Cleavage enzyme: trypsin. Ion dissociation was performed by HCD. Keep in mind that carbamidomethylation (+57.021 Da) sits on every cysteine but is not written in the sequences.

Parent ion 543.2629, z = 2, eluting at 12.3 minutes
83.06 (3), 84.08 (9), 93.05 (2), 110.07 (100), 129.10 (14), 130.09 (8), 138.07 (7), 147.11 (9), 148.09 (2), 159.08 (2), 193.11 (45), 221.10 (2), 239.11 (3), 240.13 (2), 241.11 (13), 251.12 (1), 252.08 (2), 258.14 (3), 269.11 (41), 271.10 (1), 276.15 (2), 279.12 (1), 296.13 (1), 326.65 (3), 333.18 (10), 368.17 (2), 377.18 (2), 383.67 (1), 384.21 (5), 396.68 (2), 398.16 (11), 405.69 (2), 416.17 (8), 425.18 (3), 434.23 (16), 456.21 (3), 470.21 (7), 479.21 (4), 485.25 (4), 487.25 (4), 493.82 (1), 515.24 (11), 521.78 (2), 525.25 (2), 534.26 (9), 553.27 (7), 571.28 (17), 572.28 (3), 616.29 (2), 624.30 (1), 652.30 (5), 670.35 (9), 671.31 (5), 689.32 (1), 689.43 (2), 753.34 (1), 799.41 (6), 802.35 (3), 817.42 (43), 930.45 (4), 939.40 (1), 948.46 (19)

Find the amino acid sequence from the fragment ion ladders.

Since the precursor at m/z 543.2629 has charge 2+, its neutral mass is 1084.511 Da.

Reading from the C-terminal end, the y series starts at water plus a proton (19.018):
y1 147.11: +128.09 = K
y2 276.15: +129.04 = E
y3 333.18: +57.03 = G
y4 434.23: +101.05 = T
y5 571.28: +137.05 = H
y6 670.35: +99.07 = V
y7 817.42: +147.07 = F
y8 948.46: +131.04 = M
From the last y ion up to MH+: 137.06 = H

We read the b series from the N-terminus, starting from a proton (1.007):
b2 269.11: +268.10 = a gap that may be H + M (this step gives no order)
b3 416.17: +147.06 = F
b4 515.24: +99.07 = V
b5 652.30: +137.06 = H
b? 939.40: +287.10 = an unassigned stretch
(MH+ - H2O) less the final b ion: 128.11 = K

Spectrum assigned to HMFVHTGEK (calc. 1084.512 Da).

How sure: secure, 99%
Peaks accounted for: immonium K-17 = 84.08; immonium H = 110.07; y1-18 = 129.10; y1-17 = 130.09; y1 = 147.11; internal TG = 159.08; internal HT-18 = 221.10; internal HT = 239.11; a2 = 241.11; internal MF-28 = 251.12; y2-18 = 258.14; b2 = 269.11; y2 = 276.15; internal MF = 279.12; internal HTG = 296.13; b5(2+) = 326.65; y3 = 333.18; b6-18(2+) = 368.17; b6(2+) = 377.18; internal FVH = 384.21; b7-18(2+) = 396.68; b3-18 = 398.16; b7(2+) = 405.69; b3 = 416.17; internal HTGE = 425.18; y4 = 434.23; b8(2+) = 470.21; internal FVHT = 485.25; a4 = 487.25; b4 = 515.24; prec-18(2+) = 534.26; y5-18 = 553.27; y5 = 571.28; a5 = 624.30; b5 = 652.30; y6 = 670.35; y7-18 = 799.41; y7 = 817.42; y8-18 = 930.45; b8 = 939.40; y8 = 948.46